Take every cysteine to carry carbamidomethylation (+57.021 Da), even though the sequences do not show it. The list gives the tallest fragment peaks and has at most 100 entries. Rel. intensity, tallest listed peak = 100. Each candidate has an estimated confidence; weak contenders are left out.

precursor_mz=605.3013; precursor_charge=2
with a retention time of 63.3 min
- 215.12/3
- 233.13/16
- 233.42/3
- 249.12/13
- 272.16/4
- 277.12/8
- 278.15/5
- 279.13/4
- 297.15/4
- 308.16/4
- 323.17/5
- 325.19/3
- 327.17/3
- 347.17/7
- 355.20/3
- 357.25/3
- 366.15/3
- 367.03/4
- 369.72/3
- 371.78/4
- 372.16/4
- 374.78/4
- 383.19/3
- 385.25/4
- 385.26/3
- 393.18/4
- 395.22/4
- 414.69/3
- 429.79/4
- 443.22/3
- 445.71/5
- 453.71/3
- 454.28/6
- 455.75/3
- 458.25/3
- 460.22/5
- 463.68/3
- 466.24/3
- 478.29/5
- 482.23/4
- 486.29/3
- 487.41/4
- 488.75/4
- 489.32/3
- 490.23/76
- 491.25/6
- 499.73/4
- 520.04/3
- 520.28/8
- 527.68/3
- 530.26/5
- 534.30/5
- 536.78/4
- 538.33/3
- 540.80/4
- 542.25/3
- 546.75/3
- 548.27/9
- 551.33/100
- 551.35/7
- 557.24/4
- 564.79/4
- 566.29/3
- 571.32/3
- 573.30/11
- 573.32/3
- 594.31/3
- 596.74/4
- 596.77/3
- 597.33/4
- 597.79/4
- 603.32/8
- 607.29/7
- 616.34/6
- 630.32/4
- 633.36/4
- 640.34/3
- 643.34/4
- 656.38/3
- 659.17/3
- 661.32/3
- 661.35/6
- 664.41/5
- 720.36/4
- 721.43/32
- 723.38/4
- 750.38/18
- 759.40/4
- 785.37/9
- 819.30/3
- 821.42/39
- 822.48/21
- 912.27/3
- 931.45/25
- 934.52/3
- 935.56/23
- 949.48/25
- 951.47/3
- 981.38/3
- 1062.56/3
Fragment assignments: 278.15: y2 +MK | 393.18: y3 +D | 490.23: y4 +P | 603.32: y5 +L | 750.38: y6 +F | 821.42: y7 +A | 949.48: y8 +Q | 1062.56: y9 +L | 460.22: b4 | 607.29: b5 +F | 720.36: b6 +L | 931.45: y8-H2O | 466.24: y8-H2O 2+ | 325.19: b3-CH4SO | 372.16: b3-NH3 | 656.38: b6-CH4SO | 233.13: a2 | 573.30: p-CH4SO 2+ | 347.17: internal QAF
Top hit: M(+15.99)LQAFLPDMK 99%
Calculated mass: 1208.5934 Da; Explained intensity: 35%; Bond coverage: 8 of 9; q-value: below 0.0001; Residues whose order the peaks leave open: M9-K10

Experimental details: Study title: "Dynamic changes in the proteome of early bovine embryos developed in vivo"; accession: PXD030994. Material from Bos taurus was analysed. Proteins were subjected to digestion with trypsin. Data were collected on timsTOF Pro.